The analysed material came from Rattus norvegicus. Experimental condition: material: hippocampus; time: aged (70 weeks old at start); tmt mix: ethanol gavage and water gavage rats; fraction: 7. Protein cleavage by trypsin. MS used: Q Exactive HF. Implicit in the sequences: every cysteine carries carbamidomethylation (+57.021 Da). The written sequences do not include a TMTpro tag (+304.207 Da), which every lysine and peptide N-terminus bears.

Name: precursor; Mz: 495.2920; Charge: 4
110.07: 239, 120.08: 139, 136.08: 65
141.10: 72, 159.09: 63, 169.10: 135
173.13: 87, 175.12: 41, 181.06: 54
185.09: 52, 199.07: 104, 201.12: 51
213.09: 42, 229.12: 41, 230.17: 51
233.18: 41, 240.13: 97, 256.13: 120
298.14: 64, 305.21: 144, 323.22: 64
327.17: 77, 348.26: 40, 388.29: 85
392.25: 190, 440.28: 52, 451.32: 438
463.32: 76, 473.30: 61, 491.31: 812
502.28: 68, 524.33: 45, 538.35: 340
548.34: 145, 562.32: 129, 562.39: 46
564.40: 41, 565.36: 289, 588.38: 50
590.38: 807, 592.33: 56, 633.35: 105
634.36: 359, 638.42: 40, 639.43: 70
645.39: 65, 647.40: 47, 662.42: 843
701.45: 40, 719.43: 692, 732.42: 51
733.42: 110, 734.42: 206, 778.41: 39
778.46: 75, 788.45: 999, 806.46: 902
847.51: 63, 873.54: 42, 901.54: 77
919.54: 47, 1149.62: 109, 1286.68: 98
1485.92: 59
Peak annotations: y1 = 451.32 | y2 = 565.36 | y3 = 662.42 | y6 = 901.54 | b1 = 392.25 | b2 = 491.31 | b3 = 590.38 | b4 = 719.43 | b5 = 806.46 | b6 = 919.54 | y2-NH3 = 548.34 | y3-NH3 = 645.39 | b2-H2O = 473.30 | b5-H2O = 788.45 | a2 = 463.32 | a3 = 562.39 | a5 = 778.46 | PA-CO internal = 141.10 | PA internal = 169.10 | SI-CO internal = 173.13 | SP internal = 185.09 | SI internal = 201.12 | VE internal = 229.12 | PAA internal = 240.13 | ASP internal = 256.13 | ASPA internal = 327.17 | cleaved tag = 305.21
Candidate peptides:
* SVVESIASPAAPNK | 0.99
Mods: only the fixed ones; Precursor error: -0.1 ppm; Intensity explained: 69%; Cleavages seen: 10 of 13; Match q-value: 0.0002; Protein: Serine/threonine-protein kinase PAK 3 (Pak3, Q62829); Residues: 205-218; Order not shown by the fragments: A7-S8, P9-A11